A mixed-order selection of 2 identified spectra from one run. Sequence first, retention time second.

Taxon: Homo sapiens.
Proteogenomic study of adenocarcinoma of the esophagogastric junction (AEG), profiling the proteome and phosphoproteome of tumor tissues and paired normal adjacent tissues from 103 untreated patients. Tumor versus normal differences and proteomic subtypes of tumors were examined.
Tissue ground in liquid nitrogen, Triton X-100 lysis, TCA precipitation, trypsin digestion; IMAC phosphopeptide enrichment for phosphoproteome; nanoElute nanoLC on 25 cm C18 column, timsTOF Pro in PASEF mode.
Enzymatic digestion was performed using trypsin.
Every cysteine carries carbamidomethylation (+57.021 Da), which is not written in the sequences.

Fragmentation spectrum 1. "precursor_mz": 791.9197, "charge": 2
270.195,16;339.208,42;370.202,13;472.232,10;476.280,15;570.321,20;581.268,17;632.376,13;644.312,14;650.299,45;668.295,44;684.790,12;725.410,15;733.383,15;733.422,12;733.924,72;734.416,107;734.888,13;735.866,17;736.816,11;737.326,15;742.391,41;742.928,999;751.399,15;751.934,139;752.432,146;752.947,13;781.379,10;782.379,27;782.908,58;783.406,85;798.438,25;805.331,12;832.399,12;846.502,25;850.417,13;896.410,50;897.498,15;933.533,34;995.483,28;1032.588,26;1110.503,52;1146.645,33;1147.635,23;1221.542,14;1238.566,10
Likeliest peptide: RLS(+79.97)NVSLTGVSTIR
Probability: 0.99
Fragment ions:
mz,ion
742.928,p-H3PO4++
752.432,b7-H3PO4+
783.406,p-NH3++
782.908,p-H2O++
650.299,b5+
339.208,b3-H3PO4+
933.533,y9+
1146.645,y11+
1032.588,y10+
846.502,y8+
270.195,b2+
476.280,y4+
737.326,b6+
632.376,y6+
850.417,b7+
733.422,y7+
832.399,b7-H2O+
tR = 42.1 min

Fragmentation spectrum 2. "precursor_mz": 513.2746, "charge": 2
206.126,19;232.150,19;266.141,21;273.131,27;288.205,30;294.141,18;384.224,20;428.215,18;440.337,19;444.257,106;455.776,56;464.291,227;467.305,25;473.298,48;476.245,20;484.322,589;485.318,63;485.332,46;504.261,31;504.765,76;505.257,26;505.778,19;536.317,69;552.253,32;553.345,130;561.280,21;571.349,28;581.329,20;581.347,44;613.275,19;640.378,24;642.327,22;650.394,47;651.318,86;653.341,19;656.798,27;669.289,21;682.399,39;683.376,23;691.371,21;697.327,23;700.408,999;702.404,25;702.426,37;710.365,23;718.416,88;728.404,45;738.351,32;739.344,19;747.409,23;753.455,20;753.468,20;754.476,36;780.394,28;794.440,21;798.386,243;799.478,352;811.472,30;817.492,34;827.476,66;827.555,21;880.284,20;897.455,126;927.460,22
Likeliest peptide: KVFS(+79.97)PVIR
Probability: 0.99
Fragment ions:
mz,ion
700.408,y6-H3PO4+
484.322,y4+
799.478,y7-H3PO4+
798.386,y6+
464.291,p-H3PO4++
553.345,y5-H3PO4+
897.455,y7+
444.257,b4-H3PO4+
651.318,y5+
504.765,p-NH3++
738.351,b6+
288.205,y2+
640.378,b6-H3PO4+
710.365,a6+
753.468,b7-H3PO4+
tR = 36.2 min